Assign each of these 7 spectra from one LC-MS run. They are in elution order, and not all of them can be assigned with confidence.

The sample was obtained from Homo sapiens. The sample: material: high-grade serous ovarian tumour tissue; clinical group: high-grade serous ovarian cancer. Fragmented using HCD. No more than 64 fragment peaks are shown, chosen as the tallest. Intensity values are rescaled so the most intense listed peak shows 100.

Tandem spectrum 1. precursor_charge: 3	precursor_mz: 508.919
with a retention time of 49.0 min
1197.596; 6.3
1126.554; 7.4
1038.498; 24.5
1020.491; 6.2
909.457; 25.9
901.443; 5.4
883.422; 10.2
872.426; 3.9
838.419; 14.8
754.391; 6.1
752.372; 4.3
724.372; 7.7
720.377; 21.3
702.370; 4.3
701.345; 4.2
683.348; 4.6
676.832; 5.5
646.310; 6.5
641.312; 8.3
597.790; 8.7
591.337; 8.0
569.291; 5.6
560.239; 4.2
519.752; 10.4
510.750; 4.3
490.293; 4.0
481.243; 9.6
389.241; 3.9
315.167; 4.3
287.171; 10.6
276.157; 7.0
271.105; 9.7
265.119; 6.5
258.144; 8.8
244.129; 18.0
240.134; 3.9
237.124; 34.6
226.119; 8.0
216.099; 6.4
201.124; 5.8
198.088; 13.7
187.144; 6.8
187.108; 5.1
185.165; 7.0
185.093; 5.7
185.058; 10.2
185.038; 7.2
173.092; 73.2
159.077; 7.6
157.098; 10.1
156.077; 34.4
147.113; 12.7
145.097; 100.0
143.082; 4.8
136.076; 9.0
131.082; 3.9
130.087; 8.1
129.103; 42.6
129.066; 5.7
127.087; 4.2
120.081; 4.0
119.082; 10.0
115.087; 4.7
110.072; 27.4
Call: TAASGVEANSRPLDH
Posterior probability: 0.99
Molecular formula: C62H101N21O24
Organism: Homo sapiens
Observed mass: 1523.735 Da
Order not fixed by the main ion series: T1-A2, S10-R11, P12-L13
Labelled peaks:
110.072  imm(H)
115.087  int. AA-CO
129.103  int. GV-CO
131.082  int. AS-CO
143.082  int. AA
145.097  a2
156.077  y1
157.098  int. GV
159.077  int. AS
173.092  b2
198.088  int. ASG-H2O
216.099  int. ASG
226.119  b3-H2O
244.129  b3
271.105  y2
315.167  int. ASGV
481.243  y4
510.750  y9-H2O²⁺
519.752  y9²⁺
569.291  y10²⁺
597.790  y11²⁺
641.312  y12²⁺
676.832  y13²⁺
724.372  y6
838.419  y7
909.457  y8
1020.491  y9-H2O
1038.498  y9

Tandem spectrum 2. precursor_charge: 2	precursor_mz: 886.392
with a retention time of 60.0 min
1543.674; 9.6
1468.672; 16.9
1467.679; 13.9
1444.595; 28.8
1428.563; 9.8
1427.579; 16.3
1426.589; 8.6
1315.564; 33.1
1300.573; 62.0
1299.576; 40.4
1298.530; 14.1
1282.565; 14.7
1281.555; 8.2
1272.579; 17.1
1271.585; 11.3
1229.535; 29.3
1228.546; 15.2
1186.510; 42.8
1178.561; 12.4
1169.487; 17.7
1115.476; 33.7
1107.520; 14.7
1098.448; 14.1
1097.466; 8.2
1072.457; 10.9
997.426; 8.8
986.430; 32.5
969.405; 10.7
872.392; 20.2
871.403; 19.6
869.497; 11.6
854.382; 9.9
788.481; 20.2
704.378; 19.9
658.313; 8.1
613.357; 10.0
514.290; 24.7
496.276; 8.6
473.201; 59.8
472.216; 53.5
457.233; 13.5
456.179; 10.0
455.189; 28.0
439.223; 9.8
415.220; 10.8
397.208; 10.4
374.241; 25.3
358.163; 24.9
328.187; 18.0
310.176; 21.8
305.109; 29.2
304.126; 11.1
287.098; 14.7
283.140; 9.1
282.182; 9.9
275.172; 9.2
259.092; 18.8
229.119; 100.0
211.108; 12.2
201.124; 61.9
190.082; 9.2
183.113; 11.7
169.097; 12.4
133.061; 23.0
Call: EVVEEAENGRDAPAN[+0.9840]GN
Posterior probability: 0.55
Alternatives: EVVEEAEN[+0.9840]GRDAPANGN, probability 0.45
These differ only in where the modification sits.
Organism: Homo sapiens
Observed mass: 1770.769 Da
Labelled peaks, taking the likeliest candidate:
133.061  y1
169.097  int. AP
190.082  y2
201.124  a2
211.108  b2-H2O
229.119  b2
259.092  int. EE
287.098  y3-H2O
305.109  y3
310.176  b3-H2O
328.187  b3
358.163  int. VEE
439.223  b4-H2O
456.179  y5-NH3
457.233  b4
473.201  y5
854.382  y9-H2O
872.392  y9
969.405  y10-NH3
986.430  y10
1097.466  y11-H2O
1098.448  y11-NH3
1115.476  y11
1169.487  y12-NH3
1186.510  y12
1228.546  b11
1271.585  a12
1272.579  a12+i
1282.565  b12-NH3
1298.530  y13-NH3
1299.576  b12
1300.573  b12+i
1315.564  y13
1426.589  y14-H2O
1427.579  y14-NH3
1444.595  y14
1467.679  b14
1468.672  b14+i
1543.674  y15

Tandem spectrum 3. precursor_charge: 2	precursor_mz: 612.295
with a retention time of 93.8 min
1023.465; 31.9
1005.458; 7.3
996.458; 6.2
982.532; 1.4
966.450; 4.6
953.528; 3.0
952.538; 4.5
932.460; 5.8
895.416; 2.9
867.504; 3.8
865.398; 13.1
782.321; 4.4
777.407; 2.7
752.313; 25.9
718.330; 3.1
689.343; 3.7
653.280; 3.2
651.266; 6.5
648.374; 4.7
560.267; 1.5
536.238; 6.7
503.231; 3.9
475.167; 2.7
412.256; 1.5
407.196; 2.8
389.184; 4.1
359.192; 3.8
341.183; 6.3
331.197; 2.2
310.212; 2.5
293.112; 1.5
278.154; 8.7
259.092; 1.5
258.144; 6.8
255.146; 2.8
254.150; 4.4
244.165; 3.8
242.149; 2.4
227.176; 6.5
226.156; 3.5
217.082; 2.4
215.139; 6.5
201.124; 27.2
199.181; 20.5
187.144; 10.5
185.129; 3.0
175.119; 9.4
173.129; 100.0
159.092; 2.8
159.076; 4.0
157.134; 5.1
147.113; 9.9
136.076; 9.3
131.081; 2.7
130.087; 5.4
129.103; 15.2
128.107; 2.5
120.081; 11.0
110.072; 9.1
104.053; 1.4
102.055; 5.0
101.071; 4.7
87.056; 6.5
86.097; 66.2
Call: SLGTITDEEMK
Posterior probability: 0.99
Molecular formula: C50H86N12O21S
Organism: Homo sapiens
Observed mass: 1222.575 Da
Order not fixed by the main ion series: S1-L2
Labelled peaks:
86.097  imm(L/I)
102.055  imm(E)
104.053  imm(M)
129.103  y1-H2O
130.087  y1-NH3
131.081  int. GT-CO
147.113  y1
159.076  int. GT
173.129  a2
187.144  int. TI-CO
201.124  b2
215.139  int. TI
217.082  int. TD
258.144  b3
259.092  int. EE
278.154  y2
331.197  a4
341.183  b4-H2O
359.192  b4
389.184  y3-H2O
407.196  y3
475.167  int. TDEE
503.231  y9-H2O²⁺
536.238  y4
560.267  y10-NH3²⁺
651.266  y5
752.313  y6
865.398  y7
966.450  y8
1005.458  y9-H2O
1023.465  y9

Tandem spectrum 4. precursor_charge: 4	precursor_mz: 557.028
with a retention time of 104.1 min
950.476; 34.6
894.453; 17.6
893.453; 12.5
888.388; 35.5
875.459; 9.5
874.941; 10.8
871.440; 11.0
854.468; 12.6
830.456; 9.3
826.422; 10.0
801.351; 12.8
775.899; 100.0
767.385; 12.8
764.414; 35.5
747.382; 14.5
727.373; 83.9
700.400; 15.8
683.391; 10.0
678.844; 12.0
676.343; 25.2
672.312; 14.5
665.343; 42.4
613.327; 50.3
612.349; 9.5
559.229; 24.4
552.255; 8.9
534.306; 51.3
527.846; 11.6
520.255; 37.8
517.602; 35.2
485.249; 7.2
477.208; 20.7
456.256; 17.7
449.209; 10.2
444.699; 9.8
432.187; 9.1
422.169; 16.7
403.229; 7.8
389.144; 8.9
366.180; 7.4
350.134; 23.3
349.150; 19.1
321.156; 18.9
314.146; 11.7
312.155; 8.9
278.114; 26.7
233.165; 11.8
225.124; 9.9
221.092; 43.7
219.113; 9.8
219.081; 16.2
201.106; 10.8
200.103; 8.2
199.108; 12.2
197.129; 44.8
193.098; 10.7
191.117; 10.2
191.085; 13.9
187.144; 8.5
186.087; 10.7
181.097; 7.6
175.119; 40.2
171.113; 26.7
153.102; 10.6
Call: YGGAQPTPPMPTRPVSFHER
Posterior probability: 0.99
Molecular formula: C99H149N29O28S
Organism: Homo sapiens
Observed mass: 2224.083 Da
Order not fixed by the main ion series: Y1-G2, P11-R13, P14-V15, S16-E19
Labelled peaks:
175.119  y1
186.087  int. GGA
193.098  a2
221.092  b2
278.114  b3
314.146  int. GGAQ
321.156  a4
349.150  b4
477.208  b5
485.249  y12³⁺
517.602  y13³⁺
613.327  y10²⁺
678.844  y11²⁺
727.373  y12²⁺
767.385  b15-NH3²⁺
775.899  b15²⁺
826.422  y14²⁺
871.440  y7
874.941  y15²⁺

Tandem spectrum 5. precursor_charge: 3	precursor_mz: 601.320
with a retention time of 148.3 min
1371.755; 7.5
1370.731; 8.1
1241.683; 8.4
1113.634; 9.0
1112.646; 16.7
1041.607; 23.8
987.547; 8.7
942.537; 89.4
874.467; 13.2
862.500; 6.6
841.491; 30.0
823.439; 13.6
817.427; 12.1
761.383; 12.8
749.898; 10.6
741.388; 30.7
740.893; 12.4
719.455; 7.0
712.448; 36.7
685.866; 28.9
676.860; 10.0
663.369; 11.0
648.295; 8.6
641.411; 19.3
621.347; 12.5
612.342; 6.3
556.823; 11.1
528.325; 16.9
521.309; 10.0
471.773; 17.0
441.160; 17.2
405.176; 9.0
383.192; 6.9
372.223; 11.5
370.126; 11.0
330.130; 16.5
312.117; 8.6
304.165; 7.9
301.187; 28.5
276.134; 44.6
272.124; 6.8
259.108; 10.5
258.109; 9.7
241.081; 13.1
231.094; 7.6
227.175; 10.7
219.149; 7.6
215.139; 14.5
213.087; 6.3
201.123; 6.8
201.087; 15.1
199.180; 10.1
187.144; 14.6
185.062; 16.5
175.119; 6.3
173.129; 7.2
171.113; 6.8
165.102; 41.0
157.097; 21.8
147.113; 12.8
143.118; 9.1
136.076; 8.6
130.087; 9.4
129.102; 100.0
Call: GVFQEEAVTEALRAPGK
Posterior probability: 0.99
Molecular formula: C79H128N22O26
Organism: Homo sapiens
Observed mass: 1800.938 Da
Order not fixed by the main ion series: G1-V2, P15-G16
Labelled peaks:
129.102  a2
130.087  y1-NH3
143.118  int. AV-CO
147.113  y1
157.097  b2
171.113  int. AV
173.129  int. VT-CO
201.087  int. EA
201.123  int. VT
258.109  int. QE
276.134  int. FQ
301.187  y3
304.165  b3
312.117  int. EEA-H2O
330.130  int. EEA
372.223  y4
405.176  int. FQE
471.773  y9²⁺
521.309  y10²⁺
528.325  y5
556.823  y11²⁺
612.342  y12-H2O²⁺
621.347  y12²⁺
641.411  y6
676.860  y13-H2O²⁺
685.866  y13²⁺
712.448  y7
740.893  y14-H2O²⁺
741.388  y14-NH3²⁺
749.898  y14²⁺
823.439  y15²⁺
841.491  y8
942.537  y9
1041.607  y10
1112.646  y11
1241.683  y12
1370.731  y13

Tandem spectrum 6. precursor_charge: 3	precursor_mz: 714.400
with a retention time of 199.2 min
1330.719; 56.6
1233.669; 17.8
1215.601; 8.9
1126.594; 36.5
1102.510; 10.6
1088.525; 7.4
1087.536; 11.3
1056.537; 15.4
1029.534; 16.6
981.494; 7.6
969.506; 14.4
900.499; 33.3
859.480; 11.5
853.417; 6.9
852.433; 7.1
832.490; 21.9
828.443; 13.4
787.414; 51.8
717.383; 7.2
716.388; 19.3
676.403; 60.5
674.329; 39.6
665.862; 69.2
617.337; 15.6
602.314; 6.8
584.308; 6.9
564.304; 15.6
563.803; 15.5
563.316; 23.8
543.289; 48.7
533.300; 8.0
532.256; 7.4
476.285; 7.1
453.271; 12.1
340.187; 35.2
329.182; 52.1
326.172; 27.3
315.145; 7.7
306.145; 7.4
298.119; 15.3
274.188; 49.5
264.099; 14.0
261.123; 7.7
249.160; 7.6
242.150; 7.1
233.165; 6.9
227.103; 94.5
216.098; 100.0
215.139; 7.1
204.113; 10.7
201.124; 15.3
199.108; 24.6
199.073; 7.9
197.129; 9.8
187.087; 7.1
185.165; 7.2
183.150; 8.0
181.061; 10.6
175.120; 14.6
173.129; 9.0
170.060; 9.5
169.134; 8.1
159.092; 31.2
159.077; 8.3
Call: [+43.0058]-TVVARKLGFPEIIMPGDVR
Posterior probability: 0.85
Alternatives: TVVARK[+43.0058]LGFPEIIMPGDVR, probability 0.05
These differ only in where the modification sits.
Molecular formula: C96H161N27O26S
Organism: Homo sapiens
Observed mass: 2140.178 Da
Order not fixed by the main ion series: T1-F9, P15-D17
Labelled peaks, taking the likeliest candidate:
175.120  y1
274.188  y2
340.187  int. PEI
453.271  int. PEII
543.289  y5
563.803  y10²⁺
564.304  y10²⁺+i
584.308  int. PEIIM
674.329  y6
787.414  y7
900.499  y8
1029.534  y9
1126.594  y10

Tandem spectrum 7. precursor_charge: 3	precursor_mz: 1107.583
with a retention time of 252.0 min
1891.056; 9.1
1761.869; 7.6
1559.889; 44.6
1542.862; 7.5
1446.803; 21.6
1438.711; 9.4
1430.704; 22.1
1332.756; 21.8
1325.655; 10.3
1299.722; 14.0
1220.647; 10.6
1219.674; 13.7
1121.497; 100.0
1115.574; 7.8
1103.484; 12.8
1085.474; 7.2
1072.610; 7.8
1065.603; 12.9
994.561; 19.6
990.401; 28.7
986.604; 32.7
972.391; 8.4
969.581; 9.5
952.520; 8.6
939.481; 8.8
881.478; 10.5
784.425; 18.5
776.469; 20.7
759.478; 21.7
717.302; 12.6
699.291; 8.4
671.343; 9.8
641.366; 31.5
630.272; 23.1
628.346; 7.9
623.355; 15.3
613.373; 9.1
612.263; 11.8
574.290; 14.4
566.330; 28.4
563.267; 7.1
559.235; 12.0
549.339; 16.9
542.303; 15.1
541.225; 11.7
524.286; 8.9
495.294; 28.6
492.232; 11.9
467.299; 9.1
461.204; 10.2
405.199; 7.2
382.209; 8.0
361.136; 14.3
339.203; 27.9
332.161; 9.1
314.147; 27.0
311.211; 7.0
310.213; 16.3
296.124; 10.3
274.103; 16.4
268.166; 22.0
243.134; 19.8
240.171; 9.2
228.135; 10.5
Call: NLPGIAPLPLPSEFLPSFPLVPESSSAASSGEL
Posterior probability: 0.90
Molecular formula: C153H238N34O48
Organism: Homo sapiens
Observed mass: 3319.727 Da
Order not fixed by the main ion series: N1-L2, P3-G4, P7-L8, P9-L10, P11-E13, P16-F18, P19-V21, P22-A27, S30-L33
Labelled peaks:
228.135  b2
243.134  y2-H2O
268.166  int. LPG
274.103  int. SGE
310.213  int. PLV
332.161  int. PSF
339.203  int. PGIA
361.136  int. SSGE
382.209  b4
405.199  y4
461.204  int. PSEF
467.299  a5
492.232  y5
495.294  b5
542.303  int. PSFPL
549.339  int. PGIAPL
559.235  int. PESSSA
563.267  y6
566.330  b6
574.290  int. PSEFL
641.366  int. PSFPLV
671.343  int. PLPSEF
776.469  b8
969.581  b10-NH3
986.604  b10
1103.484  y12-H2O
1121.497  y12
1299.722  b13
1430.704  y15
1446.803  b14
1542.862  b15-NH3
1559.889  b15
1761.869  y18
1891.056  b18